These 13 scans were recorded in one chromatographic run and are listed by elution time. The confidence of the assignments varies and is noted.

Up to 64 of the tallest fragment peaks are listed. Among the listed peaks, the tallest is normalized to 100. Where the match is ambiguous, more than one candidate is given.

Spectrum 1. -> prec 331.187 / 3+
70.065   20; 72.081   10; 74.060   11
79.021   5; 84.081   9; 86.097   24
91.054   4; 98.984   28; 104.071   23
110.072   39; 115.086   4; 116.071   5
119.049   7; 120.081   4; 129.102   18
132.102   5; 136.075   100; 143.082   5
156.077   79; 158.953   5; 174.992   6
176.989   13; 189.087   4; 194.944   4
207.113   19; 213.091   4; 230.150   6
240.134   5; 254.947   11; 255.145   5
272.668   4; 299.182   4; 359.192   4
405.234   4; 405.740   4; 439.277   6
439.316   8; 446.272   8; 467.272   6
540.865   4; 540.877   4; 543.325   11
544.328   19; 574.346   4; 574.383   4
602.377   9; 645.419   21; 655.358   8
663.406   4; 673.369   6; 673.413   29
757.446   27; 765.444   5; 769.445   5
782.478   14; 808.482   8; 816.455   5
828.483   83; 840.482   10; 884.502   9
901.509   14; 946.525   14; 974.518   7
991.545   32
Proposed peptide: YAKRAFVH
Confidence in the match: about even, 55%
Not ruled out: n/a
Matched peaks:
ion	m/z
immonium Y	136.075
y7	828.483
y1	156.077
immonium H	110.072
parent	991.545
y6	757.446
a2	207.113
immonium V	72.081
immonium K-NH3	84.081
y2	255.145
immonium F	120.081

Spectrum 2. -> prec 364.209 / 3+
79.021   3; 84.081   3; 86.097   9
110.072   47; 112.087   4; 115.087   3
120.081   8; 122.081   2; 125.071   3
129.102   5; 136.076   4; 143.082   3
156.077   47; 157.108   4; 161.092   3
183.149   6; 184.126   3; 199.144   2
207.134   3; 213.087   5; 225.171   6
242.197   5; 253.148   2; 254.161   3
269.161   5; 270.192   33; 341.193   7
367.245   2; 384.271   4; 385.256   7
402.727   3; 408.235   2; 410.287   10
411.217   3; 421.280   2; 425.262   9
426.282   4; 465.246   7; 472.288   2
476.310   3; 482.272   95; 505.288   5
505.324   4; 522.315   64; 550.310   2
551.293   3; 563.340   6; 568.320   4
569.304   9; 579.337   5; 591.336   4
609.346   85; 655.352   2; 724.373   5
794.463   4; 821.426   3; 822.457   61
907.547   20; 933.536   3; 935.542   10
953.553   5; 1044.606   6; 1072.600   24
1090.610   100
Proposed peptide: no reliable match

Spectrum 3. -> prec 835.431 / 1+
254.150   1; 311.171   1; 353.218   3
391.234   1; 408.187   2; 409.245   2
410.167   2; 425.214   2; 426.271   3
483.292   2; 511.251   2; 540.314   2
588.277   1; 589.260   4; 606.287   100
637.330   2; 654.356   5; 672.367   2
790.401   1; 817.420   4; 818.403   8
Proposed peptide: TKPVGGNY
Confidence in the match: highly likely, 95%
Not ruled out: n/a
Share of listed intensity explained: 92%
Matched peaks:
ion	m/z
y6	606.287
parent-NH3	818.403
b7	654.356
parent-H2O	817.420
y6-NH3	589.260
b4	426.271
b6	540.314
internal-PVGGN	425.214
y4	410.167
b4-NH3	409.245
b7-NH3	637.330
b5	483.292
internal-PVGG	311.171
internal-PVG	254.150

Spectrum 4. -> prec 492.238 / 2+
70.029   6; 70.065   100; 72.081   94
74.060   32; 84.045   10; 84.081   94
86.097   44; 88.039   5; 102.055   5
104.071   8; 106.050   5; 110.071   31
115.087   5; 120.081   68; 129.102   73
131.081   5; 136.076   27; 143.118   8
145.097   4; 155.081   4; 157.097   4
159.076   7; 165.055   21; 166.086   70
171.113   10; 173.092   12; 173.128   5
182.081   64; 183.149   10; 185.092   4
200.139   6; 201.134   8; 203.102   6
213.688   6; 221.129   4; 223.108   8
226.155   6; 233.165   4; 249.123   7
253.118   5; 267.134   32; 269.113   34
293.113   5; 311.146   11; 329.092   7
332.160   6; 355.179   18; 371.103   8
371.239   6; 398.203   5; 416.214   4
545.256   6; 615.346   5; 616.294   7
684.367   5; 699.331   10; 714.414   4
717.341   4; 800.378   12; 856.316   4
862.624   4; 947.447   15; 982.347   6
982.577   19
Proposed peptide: ASKEEATTF
Confidence in the match: highly likely, 95%
Not ruled out: n/a
Share of listed intensity explained: 33%
Matched peaks:
ion	m/z
immonium K-NH3	84.081
y1	166.086
immonium F	120.081
immonium T	74.060
y2	267.134
b8-H2O	800.378
immonium E-H2O	84.045
b7-H2O	699.331
y2-H2O	249.123
b2	159.076
b6	616.294
b5	545.256
a2	131.081
immonium E	102.055
b4-H2O	398.203
b4	416.214
b7	717.341

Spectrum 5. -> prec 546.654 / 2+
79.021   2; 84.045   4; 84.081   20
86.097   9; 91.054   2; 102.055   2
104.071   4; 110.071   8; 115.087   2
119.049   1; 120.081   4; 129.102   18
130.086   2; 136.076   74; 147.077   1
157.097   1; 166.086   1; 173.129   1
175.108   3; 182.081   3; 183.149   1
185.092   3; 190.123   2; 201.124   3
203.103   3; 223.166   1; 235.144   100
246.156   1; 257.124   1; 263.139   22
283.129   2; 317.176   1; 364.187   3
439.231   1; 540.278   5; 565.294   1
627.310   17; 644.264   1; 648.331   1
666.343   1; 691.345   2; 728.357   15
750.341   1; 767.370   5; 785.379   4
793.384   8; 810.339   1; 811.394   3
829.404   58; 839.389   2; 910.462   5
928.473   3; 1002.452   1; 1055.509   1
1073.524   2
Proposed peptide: unassigned

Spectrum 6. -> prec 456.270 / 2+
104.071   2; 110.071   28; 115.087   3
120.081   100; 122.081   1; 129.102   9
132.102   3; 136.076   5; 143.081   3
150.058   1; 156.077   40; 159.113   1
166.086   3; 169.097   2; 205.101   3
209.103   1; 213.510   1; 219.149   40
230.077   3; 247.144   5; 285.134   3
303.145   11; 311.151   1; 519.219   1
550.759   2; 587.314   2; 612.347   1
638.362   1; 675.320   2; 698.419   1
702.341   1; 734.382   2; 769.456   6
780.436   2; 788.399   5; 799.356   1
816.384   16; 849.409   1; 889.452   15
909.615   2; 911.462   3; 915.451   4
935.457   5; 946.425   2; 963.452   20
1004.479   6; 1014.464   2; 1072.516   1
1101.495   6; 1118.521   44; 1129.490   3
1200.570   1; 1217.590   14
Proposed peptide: not identified
Seems to contain ions of: FVNDTLRSEFH (3+), giving y1 156.077, b2 247.144, y2 303.145, y4 519.219, y5 675.320, y7 889.452, y8 1004.479, y9 1118.521, y10 1217.590

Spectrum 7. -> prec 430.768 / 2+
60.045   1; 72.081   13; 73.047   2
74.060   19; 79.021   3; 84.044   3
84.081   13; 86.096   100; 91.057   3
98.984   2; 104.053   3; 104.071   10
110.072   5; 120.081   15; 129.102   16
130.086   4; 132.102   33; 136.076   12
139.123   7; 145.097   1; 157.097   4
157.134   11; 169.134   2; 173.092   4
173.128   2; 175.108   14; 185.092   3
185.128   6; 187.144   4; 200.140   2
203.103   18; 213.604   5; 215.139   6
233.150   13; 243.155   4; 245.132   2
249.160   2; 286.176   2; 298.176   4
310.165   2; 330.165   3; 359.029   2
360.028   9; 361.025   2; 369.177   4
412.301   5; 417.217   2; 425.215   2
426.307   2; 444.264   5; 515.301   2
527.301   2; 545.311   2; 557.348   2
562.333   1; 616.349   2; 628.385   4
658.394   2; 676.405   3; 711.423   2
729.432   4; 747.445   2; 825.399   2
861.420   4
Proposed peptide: LAKLMATL
Confidence in the match: highly likely, 95%
Not ruled out: n/a
Share of listed intensity explained: 55%
Matched peaks:
ion	m/z
immonium L/I	86.096
y1	132.102
immonium T	74.060
y2	233.150
immonium K-NH3	84.081
a2	157.134
b2	185.128
y2-H2O	215.139
internal-AKLM	444.264
b7	729.432
b6	628.385
internal-AT	173.092
y6	676.405
immonium M	104.053
y3-H2O	286.176
y4-H2O	417.217
b4	426.307
y6-H2O	658.394
y7	747.445
internal-AK	200.140
b5	557.348
internal-LM	245.132
b7-H2O	711.423
internal-AT-CO	145.097

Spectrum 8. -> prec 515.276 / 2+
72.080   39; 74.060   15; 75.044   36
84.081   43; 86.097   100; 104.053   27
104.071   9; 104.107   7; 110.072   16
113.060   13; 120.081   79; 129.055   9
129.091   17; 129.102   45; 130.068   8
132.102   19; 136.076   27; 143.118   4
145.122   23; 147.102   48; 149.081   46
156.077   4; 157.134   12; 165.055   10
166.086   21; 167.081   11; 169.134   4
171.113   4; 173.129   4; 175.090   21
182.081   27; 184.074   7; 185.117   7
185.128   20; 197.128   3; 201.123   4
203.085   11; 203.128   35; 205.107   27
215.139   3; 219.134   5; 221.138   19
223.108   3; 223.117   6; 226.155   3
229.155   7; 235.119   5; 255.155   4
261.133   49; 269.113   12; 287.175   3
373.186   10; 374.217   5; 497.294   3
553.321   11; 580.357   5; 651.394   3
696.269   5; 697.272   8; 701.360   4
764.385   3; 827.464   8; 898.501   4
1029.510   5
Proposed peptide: MAFKLGLSY
Confidence in the match: about even, 40%
Not ruled out: n/a
Matched peaks:
ion	m/z
immonium L/I	86.097
immonium F	120.081
immonium K-NH3	84.081
immonium Y	136.076
y1	182.081
immonium M	104.053
a2	175.090
y2	269.113
b2	203.085
y7	827.464
y8	898.501

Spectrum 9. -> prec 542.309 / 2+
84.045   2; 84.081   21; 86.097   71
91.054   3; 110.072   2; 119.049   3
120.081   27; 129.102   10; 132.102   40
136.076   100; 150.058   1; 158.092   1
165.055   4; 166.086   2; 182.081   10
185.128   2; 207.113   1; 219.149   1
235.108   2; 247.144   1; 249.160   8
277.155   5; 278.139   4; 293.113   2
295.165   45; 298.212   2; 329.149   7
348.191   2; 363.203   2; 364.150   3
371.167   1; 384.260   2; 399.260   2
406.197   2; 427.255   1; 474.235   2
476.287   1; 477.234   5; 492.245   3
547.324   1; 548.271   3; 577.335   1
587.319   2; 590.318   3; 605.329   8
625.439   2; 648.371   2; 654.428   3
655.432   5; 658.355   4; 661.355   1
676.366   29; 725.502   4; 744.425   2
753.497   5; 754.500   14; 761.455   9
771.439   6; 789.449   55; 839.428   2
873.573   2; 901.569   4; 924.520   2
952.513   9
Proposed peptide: LAYEKIAYL
Confidence in the match: about even, 60%
Not ruled out: AYEKIAYLL [less likely, 20%]; LAYEKAIYL [less likely, 5%]
Matched peaks for the first candidate:
ion	m/z
immonium Y	136.076
immonium L/I	86.097
b7	789.449
y2	295.165
y1	132.102
immonium K-NH3	84.081
b8	952.513
a7	761.455
b5	605.329
b7-H2O	771.439
b4	477.234
y2-H2O	277.155
internal-AYE	364.150
internal-AYEK	492.245
immonium E-H2O	84.045
b5-H2O	587.319
internal-AY	235.108
b2	185.128
a8	924.520
internal-YE	293.113
b3	348.191
internal-AY-CO	207.113
a5	577.335
internal-KIAY	476.287

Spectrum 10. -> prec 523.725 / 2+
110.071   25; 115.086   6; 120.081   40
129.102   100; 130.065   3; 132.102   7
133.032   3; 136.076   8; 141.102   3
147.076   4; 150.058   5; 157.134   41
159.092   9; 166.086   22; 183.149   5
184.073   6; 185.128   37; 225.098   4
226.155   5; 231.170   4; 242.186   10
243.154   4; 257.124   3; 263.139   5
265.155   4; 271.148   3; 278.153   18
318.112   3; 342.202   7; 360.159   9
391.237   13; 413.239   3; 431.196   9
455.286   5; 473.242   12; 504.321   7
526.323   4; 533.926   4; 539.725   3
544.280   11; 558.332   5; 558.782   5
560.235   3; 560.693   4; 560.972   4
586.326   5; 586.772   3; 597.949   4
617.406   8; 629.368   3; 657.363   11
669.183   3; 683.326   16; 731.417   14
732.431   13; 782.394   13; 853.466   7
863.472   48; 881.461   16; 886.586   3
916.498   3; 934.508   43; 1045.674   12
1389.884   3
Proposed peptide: no reliable match
Seems to contain ions of: IAMDLILKM (2+), giving y1 150.058, b2 185.128, y2 278.153, y3 391.237, b4 431.196, y4 504.321, b5 544.280, y5 617.406, b6 657.363, y6 732.431, y7 863.472, y8 934.508

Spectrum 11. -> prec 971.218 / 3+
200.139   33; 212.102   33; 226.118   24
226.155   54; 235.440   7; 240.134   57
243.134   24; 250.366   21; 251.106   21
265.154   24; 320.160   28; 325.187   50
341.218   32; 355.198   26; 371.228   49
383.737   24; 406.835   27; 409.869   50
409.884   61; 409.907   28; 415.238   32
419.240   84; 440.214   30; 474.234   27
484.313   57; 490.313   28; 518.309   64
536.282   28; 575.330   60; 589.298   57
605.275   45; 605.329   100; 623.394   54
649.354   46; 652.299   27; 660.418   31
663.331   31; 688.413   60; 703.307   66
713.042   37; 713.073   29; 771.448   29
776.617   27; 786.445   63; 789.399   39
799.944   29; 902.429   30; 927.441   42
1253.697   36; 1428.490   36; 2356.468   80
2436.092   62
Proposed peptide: unidentified

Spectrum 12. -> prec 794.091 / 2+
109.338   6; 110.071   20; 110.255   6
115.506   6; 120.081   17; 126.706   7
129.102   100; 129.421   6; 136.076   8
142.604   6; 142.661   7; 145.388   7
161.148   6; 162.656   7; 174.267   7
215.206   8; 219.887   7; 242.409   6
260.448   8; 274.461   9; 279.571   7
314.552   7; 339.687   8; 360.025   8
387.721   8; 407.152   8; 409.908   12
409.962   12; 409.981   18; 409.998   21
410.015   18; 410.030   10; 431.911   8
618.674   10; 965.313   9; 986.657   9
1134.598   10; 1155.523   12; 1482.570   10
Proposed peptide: no confident match

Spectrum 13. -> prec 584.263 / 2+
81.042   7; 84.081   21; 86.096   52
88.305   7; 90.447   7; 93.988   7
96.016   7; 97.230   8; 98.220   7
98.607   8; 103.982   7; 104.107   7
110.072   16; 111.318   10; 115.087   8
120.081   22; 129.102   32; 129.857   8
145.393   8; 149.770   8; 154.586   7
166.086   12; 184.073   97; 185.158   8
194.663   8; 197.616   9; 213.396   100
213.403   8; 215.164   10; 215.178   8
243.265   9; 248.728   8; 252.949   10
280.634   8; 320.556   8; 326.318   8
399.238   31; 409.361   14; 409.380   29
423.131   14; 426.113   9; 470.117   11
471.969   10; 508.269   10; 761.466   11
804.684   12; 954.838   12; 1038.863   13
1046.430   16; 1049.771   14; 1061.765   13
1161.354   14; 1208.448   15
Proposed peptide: unassigned

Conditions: The study covers Homo sapiens and Human immunodeficiency virus 1. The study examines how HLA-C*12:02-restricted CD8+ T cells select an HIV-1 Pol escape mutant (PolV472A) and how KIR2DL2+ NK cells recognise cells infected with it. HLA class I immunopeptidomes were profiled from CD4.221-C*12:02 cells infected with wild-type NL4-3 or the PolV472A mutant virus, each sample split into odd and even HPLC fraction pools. Sample details: strain: CD4.221-C*12:02; material: B lymphoblastoid cells; treatment: HIV-1 NL4-3 PolV472A infection; genotype: virus Pol V472A mutant; time: 3 days post infection; extract: HLA class I peptides (W6/32 immunoprecipitation); fraction: even fraction pool. Was there a digestion step? No, the peptides were measured without protease treatment. The spectra were recorded on Q Exactive HF.